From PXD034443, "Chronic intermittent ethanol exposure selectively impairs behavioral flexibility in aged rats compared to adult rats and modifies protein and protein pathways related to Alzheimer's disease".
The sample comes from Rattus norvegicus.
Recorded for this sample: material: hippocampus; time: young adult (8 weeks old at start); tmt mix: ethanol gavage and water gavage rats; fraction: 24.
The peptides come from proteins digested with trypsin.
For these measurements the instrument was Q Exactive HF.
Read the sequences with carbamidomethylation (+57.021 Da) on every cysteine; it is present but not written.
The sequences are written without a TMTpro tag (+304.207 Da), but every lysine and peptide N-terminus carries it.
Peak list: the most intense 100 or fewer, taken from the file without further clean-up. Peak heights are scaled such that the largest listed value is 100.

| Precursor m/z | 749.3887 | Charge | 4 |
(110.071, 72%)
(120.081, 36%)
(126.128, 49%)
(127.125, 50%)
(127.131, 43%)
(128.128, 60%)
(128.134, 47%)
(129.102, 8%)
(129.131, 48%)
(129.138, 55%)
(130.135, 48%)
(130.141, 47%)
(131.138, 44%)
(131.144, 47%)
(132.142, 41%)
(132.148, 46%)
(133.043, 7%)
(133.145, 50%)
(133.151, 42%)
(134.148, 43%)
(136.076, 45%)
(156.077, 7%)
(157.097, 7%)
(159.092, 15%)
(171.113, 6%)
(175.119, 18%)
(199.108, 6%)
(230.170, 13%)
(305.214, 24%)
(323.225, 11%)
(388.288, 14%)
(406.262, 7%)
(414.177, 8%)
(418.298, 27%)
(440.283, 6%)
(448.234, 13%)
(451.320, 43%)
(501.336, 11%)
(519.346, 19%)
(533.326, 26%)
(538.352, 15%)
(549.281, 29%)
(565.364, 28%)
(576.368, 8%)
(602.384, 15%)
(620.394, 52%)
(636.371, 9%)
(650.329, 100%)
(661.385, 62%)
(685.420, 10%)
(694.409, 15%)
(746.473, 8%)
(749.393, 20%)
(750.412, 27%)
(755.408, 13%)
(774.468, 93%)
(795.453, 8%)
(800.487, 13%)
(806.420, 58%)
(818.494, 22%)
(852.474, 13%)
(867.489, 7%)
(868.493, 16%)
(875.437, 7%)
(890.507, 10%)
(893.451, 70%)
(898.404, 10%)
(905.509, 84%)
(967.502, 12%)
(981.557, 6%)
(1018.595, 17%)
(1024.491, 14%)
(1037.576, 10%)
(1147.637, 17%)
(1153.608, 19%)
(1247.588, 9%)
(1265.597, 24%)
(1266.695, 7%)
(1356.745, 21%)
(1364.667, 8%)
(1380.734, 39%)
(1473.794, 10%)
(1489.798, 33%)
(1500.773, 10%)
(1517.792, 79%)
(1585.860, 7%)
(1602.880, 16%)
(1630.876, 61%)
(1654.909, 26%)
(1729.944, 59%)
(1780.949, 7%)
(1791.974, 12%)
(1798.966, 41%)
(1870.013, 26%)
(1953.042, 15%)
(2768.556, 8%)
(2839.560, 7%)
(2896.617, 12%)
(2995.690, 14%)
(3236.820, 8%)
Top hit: LTTPTYGDLNHLVS(-h2o)ATMSGVTTCLR (likely) or LTTPTYGDLNHLVSAT(-h2o)MSGVTTCLR (unlikely)
Measured neutral mass: 2993.526 Da
Matched peaks, taking the likeliest candidate: 650.329 y5, 1517.792 b11, 110.071 imm H, 893.451 y8, 1630.876 b12, 128.128 tag reporter, 1729.944 b13, 806.420 y7, 129.138 tag reporter, 620.394 b3, 133.145 tag reporter, 127.125 tag reporter, 126.128 tag reporter, 130.135 tag reporter, 129.131 tag reporter, 131.144 tag reporter, 128.134 tag reporter, 130.141 tag reporter, 132.148 tag reporter, 136.076 imm Y, 131.138 tag reporter, 127.131 tag reporter, 134.148 tag reporter, 133.151 tag reporter, 132.142 tag reporter, 1798.966 b14, 1380.734 b10, 1489.798 a11, 549.281 y4, 418.298 b1, 1870.013 b15, 1265.597 y12, 305.214 intact tag, 818.494 b5, 749.393 parent⁴⁺, 519.346 b2, 1153.608 b8, 175.119 y1, 1602.880 a12, 602.384 b3-H2O, 1953.042 b16-H2O, 1024.491 y9, 800.487 b5-H2O, 448.234 y3, 501.336 b2-H2O, 1500.773 b11-NH3, 1247.588 y12-H2O, 129.102 internal GV-CO, 1364.667 y13, 1780.949 b14-H2O, 133.043 imm C(cam), 157.097 internal GV, 875.437 y8-H2O, 1266.695 b9, 199.108 internal TP, 981.557 b6, 171.113 internal TP-CO